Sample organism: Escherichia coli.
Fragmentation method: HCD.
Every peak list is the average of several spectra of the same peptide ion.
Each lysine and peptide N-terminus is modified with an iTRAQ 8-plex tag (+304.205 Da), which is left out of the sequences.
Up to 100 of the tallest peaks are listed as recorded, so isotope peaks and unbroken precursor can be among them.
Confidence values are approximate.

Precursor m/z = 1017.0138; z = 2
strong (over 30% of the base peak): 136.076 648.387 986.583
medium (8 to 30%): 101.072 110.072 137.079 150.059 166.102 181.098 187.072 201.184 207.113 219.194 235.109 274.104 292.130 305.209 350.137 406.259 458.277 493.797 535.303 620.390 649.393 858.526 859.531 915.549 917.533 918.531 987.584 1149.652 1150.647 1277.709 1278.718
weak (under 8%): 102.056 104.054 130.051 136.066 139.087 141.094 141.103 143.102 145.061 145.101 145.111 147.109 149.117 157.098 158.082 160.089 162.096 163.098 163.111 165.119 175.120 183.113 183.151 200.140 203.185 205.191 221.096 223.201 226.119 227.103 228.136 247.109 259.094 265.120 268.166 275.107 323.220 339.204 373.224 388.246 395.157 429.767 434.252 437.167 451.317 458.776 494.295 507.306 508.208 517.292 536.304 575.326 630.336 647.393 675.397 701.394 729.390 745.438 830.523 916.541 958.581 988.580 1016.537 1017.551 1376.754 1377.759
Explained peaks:
150.059: y1 +M
221.096: y2 +A
406.259: b1 +T
535.303: b2 +E
648.387: b3 +L
745.438: b4 +P
858.526: b5 +I
915.549: b6 +G
986.583: b7 +A
1149.652: b8 +Y
1277.709: b9 +Q
1376.754: b10 +V
517.292: b2-18
507.306: a2
620.390: a3
830.523: a5
958.581: a7
145.061: int. SG
187.072: int. GE
200.140: int. QV-28
207.113: int. AY-28
228.136: int. QV
235.109: int. AY
268.166: int. PIG
274.104: int. SGE
292.130: int. YQ
339.204: int. PIGA
350.137: int. GEY
437.167: int. SGEY
101.072: immonium Q
102.056: immonium E
104.054: immonium M
136.076: immonium Y
305.209: intact tag
137.079: immonium Y isotope
275.107: int. SGE isotope
536.304: b2 isotope
649.393: b3 isotope
859.531: b5 isotope
916.541: b6 isotope
917.533: b6 2nd isotope
918.531: b6 3rd isotope
987.584: b7 isotope
988.580: b7 2nd isotope
1150.647: b8 isotope
1278.718: b9 isotope
1377.759: b10 isotope
Best hit: TELPIGAYQVSGEYAM, 99%
Intensity explained: 70%; Order not fixed by the main ion series: S11-Y14